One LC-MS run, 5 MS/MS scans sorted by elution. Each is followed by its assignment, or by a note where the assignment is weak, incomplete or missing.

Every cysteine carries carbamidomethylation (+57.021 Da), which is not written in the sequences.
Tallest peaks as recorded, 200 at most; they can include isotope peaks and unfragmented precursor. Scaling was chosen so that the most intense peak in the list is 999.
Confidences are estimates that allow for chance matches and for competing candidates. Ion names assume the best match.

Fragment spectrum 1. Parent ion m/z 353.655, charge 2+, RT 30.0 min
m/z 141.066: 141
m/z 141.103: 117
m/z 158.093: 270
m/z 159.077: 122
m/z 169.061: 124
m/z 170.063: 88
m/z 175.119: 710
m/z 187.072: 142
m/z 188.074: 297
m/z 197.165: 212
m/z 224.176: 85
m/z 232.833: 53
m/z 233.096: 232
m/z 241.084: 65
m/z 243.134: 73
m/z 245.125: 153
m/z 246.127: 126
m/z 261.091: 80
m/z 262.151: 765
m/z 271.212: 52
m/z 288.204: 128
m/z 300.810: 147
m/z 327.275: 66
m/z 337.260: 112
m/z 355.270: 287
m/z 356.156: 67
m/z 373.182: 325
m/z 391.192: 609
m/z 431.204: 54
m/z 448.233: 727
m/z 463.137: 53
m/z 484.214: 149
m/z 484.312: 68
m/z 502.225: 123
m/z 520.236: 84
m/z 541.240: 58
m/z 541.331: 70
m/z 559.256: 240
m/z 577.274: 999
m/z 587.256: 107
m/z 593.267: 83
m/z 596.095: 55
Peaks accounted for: 520.236 -> y6, 187.072 -> b2 +AD, 502.225 -> y6-H2O, 169.061 -> b2-H2O, 159.077 -> a2
Candidate: ADGGDGSK 60%
Measured neutral mass: 705.295 Da

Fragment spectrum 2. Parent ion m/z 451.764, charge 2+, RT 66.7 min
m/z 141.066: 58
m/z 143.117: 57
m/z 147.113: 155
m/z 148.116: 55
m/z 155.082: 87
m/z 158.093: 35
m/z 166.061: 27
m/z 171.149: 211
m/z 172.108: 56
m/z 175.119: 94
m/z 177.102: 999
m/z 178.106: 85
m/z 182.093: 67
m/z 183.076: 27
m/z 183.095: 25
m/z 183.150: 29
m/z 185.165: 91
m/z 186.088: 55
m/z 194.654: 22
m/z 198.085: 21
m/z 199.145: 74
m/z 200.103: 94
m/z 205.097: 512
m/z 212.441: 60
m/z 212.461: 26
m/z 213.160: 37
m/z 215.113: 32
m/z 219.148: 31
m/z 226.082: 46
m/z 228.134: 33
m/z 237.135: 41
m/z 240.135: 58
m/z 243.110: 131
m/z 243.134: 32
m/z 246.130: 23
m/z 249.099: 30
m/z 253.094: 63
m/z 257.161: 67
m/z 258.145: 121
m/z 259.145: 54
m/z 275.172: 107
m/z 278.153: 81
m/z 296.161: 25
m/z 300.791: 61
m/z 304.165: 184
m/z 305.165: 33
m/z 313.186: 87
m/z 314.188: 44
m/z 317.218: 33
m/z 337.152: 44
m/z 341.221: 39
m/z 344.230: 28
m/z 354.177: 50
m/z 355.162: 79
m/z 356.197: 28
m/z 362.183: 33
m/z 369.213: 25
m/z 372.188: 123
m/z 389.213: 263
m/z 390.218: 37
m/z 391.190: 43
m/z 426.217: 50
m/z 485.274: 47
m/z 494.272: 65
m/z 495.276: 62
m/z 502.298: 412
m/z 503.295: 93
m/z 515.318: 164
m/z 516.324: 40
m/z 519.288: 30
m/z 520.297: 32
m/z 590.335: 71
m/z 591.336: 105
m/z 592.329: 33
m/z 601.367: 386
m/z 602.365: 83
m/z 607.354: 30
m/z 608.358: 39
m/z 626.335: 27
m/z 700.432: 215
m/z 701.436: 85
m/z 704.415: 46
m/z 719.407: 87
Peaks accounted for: 147.113 -> y1 +K, 278.153 -> y2 +M, 590.335 -> y5 +AQL, 200.103 -> b2 +QA, 313.186 -> b3 +I, 182.093 -> b2-H2O, 183.076 -> b2-NH3, 296.161 -> b3-NH3, 494.272 -> b5-H2O, 607.354 -> b6-H2O, 172.108 -> a2
Candidate: QAIAQLMK 90%
Cleavages seen: 4 of 7
Measured neutral mass: 901.513 Da
Order not shown by the fragments: Q1-A2, A4-L6
Probable co-eluting peptide: GGAGFPTGLK (2+, m/z 452.75): 186.088 -> b3, 243.110 -> b4, 317.218 -> y3, 515.318 -> y5, 719.407 -> y7

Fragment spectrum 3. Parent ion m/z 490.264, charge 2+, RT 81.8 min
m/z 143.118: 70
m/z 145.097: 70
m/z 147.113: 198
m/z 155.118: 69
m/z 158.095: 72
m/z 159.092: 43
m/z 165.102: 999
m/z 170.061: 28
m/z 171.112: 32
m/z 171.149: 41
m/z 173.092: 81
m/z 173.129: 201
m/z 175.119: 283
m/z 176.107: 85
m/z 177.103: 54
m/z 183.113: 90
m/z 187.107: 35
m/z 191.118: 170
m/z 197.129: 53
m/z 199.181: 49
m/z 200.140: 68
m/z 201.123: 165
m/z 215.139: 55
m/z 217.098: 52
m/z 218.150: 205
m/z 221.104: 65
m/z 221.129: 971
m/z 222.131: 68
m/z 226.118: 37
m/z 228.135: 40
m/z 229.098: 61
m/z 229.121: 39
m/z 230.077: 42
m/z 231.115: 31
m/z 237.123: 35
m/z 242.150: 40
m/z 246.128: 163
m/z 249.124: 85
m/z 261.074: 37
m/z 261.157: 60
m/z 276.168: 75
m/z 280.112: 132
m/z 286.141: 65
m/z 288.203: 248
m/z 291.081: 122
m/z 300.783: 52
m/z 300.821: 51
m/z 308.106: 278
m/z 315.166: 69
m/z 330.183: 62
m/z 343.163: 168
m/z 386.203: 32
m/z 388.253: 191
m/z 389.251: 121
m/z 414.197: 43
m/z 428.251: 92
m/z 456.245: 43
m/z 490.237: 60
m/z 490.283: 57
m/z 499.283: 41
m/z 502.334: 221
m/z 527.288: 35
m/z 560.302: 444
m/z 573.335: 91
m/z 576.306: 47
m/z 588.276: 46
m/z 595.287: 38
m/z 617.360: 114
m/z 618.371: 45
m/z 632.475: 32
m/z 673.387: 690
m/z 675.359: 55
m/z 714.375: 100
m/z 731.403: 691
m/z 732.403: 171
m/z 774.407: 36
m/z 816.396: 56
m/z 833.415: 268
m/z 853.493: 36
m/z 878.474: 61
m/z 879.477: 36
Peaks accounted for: 175.119 -> y1 +R, 276.168 -> y2 +T, 389.251 -> y3 +L, 502.334 -> y4 +L, 617.360 -> y5 +D, 731.403 -> y6 +N, 878.474 -> y7 +F, 249.124 -> b2 +TF, 158.095 -> y1-NH3, 714.375 -> y6-NH3, 231.115 -> b2-H2O, 221.129 -> a2, 343.163 -> internal NDL, 456.245 -> internal NDLL, 222.131 -> a2 iso1, 732.403 -> y6 iso1, 879.477 -> y7 iso1
Candidate: TFNDLLTR 99%
Cleavages seen: 7 of 7
Measured neutral mass: 978.513 Da
Order not shown by the fragments: none

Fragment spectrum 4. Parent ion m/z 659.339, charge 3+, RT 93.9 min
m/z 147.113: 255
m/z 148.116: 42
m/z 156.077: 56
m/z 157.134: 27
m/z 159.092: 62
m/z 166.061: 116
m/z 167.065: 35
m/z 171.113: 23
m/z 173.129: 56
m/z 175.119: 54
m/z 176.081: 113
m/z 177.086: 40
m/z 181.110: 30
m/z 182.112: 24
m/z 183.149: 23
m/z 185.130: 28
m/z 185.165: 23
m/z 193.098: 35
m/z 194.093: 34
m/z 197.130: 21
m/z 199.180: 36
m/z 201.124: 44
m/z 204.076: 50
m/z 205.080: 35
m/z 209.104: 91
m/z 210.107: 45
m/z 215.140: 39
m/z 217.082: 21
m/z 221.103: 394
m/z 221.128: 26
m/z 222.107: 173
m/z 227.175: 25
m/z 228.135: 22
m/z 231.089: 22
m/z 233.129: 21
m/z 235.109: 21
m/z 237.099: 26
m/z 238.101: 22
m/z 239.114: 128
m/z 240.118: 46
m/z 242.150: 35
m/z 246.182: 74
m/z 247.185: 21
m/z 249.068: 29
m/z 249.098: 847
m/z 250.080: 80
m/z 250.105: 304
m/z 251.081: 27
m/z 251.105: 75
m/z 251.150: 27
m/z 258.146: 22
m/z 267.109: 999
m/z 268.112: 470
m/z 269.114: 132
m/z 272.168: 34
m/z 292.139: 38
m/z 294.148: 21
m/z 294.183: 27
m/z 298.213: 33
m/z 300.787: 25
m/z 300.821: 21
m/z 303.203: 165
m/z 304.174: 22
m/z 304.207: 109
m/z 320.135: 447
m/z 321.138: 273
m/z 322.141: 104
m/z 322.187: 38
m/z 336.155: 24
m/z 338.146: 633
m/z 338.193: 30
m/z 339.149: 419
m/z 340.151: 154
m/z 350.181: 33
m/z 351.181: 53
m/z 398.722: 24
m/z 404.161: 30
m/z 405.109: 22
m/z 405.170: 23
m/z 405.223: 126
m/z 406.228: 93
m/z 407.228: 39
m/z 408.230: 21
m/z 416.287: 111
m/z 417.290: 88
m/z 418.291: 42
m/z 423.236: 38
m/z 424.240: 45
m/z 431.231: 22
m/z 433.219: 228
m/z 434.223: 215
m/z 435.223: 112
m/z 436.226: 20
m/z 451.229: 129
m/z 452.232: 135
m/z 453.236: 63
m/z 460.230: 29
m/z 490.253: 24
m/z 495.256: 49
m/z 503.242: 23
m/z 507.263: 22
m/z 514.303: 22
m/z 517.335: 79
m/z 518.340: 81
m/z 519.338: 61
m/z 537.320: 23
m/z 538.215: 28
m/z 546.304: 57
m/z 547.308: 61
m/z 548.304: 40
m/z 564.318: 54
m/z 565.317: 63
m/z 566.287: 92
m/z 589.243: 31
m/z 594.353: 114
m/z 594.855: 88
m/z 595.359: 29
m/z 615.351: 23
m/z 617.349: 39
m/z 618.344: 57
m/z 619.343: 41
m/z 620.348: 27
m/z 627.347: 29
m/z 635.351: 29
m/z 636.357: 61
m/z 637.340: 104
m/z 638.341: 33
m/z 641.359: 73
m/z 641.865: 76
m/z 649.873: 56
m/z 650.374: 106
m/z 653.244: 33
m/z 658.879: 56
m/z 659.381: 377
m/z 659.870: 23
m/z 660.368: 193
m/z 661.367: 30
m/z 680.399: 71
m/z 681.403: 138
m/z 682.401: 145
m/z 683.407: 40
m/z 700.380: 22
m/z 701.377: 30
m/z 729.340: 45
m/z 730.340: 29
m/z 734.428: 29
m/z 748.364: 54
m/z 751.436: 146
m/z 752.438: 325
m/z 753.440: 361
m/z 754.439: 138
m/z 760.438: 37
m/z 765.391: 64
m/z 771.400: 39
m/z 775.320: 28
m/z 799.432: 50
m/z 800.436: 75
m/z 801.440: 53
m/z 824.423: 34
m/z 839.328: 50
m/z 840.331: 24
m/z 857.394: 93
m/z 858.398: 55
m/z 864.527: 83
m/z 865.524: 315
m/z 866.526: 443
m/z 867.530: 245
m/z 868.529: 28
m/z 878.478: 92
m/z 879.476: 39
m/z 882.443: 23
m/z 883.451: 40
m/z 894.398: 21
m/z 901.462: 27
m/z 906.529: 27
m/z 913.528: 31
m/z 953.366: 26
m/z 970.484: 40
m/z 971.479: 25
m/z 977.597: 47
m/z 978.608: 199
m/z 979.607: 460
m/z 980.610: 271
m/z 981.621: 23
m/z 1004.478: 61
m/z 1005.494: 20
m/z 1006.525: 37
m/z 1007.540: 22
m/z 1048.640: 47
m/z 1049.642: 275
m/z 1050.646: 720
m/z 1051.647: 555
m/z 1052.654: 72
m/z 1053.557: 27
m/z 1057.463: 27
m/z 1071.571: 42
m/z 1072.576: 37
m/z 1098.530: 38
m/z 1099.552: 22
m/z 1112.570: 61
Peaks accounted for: 147.113 -> y1 +K, 294.183 -> y2 +F, 495.256 -> y4 +SN, 566.287 -> y5 +A, 637.340 -> y6 +A, 765.391 -> y7 +Q, 878.478 -> y8 +L, 1006.525 -> y9 +Q, 251.150 -> b2 +IH, 729.340 -> b6, 857.394 -> b7 +Q, 970.484 -> b8 +L, 1098.530 -> b9 +Q, 748.364 -> y7-NH3, 431.231 -> y8-NH3^2+, 239.114 -> b4-H2O^2+, 148.116 -> y1 iso1, 638.341 -> y6 iso1, 730.340 -> b6 iso1, 858.398 -> b7 iso1, 879.476 -> y8 iso1, 971.479 -> b8 iso1
Candidate: IHPM(ox)AYQLQLQAASNFK 90%
Cleavages seen: 11 of 16
Measured neutral mass: 1974.995 Da
Order not shown by the fragments: I1-H2, P3-Y6, S14-N15
Probable co-eluting peptide: EHALLAYTLGVK (2+, m/z 657.87): 246.182 -> y2, 267.109 -> b2, 303.203 -> y3, 338.146 -> b3, 416.287 -> y4, 451.229 -> b4, 517.335 -> y5, 564.318 -> b5, 635.351 -> b6, 680.399 -> y6, 751.436 -> y7, 977.597 -> y9, 1048.640 -> y10

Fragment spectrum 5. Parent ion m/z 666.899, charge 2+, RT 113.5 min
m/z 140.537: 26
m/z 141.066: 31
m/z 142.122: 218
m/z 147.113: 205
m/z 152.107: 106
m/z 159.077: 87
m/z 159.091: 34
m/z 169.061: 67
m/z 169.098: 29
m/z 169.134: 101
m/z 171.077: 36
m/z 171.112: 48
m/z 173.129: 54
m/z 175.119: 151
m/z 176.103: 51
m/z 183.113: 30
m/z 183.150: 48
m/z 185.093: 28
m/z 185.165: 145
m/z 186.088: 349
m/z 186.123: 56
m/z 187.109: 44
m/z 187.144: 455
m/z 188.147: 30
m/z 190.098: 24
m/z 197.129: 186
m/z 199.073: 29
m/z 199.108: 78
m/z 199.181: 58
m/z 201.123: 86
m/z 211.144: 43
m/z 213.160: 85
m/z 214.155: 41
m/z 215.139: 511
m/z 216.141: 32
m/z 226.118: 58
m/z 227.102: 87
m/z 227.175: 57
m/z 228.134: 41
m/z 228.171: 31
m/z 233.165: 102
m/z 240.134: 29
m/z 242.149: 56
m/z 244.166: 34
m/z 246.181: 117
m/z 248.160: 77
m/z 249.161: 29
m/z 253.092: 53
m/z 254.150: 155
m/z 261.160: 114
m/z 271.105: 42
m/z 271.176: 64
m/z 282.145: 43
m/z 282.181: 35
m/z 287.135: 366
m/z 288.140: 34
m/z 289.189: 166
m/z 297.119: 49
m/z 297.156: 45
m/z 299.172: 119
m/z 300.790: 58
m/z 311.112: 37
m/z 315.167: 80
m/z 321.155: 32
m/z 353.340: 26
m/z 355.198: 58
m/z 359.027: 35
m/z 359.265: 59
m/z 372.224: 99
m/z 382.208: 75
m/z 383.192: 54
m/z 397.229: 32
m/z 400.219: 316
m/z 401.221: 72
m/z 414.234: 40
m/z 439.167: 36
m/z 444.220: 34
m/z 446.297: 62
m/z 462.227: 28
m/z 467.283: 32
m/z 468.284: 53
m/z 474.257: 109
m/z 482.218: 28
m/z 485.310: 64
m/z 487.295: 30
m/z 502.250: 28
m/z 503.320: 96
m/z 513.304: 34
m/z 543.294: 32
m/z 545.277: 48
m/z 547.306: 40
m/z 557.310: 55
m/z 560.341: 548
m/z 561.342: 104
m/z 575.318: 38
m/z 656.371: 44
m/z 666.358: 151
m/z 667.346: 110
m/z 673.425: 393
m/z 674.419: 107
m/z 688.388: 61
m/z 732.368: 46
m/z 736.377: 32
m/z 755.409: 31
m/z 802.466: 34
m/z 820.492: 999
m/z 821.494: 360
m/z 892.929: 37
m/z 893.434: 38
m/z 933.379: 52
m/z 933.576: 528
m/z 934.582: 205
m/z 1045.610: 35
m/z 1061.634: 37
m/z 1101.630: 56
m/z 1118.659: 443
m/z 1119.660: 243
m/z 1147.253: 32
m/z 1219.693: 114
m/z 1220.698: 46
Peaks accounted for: 147.113 -> y1 +K, 246.181 -> y2 +V, 359.265 -> y3 +I, 446.297 -> y4 +S, 503.320 -> y5 +G, 560.341 -> y6 +G, 673.425 -> y7 +L, 820.492 -> y8 +F, 933.576 -> y9 +I, 1061.634 -> y10 +Q, 1118.659 -> y11 +G, 1219.693 -> y12 +T, 215.139 -> b2 +LT, 400.219 -> b4 +GQ, 513.304 -> b5 +I, 228.171 -> y2-H2O, 485.310 -> y5-H2O, 1101.630 -> y11-NH3, 197.129 -> b2-H2O, 254.150 -> b3-H2O, 382.208 -> b4-H2O, 383.192 -> b4-NH3, 187.144 -> a2, 244.166 -> a3, 372.224 -> a4, 141.066 -> internal TG-H2O, 159.077 -> internal TG, 171.112 -> internal LG, 173.129 -> internal SI-CO, 183.113 -> internal SI-H2O, 185.165 -> internal IV-CO, 186.088 -> internal GQ, 201.123 -> internal SI, 213.160 -> internal IV, 214.155 -> internal QI-CO, 228.134 -> internal LGG, 233.165 -> internal IF-CO, 242.149 -> internal QI, 261.160 -> internal IF, 287.135 -> internal TGQ, 299.172 -> internal GQI, 315.167 -> internal LGGS, 188.147 -> a2 iso1, 216.141 -> b2 iso1, 288.140 -> internal TGQ iso1, 401.221 -> b4 iso1, 561.342 -> y6 iso1, 821.494 -> y8 iso1, 934.582 -> y9 iso1, 1119.660 -> y11 iso1, 1220.698 -> y12 iso1
Candidate: LTGQIFLGGSIVK 99%
Cleavages seen: 12 of 12
Measured neutral mass: 1331.783 Da
Order not shown by the fragments: none

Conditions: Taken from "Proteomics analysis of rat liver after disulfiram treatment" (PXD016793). This one is from Rattus norvegicus. The study asks how long-term dietary disulfiram changes the liver proteome in relation to its anti-obesity effects. Male Sprague-Dawley rats were fed standard diet alone or supplemented with a low or high dose of disulfiram for 12 weeks (8 per group). Livers were analysed by label-free proteomics. The sample: strain: Sprague-Dawley; material: liver; treatment: disulfiram; dose: 100 mg/kg body weight; medium: standard diet; time: 12 weeks. Proteolysis was carried out with trypsin. Spectra from Q Exactive, fragmentation method HCD.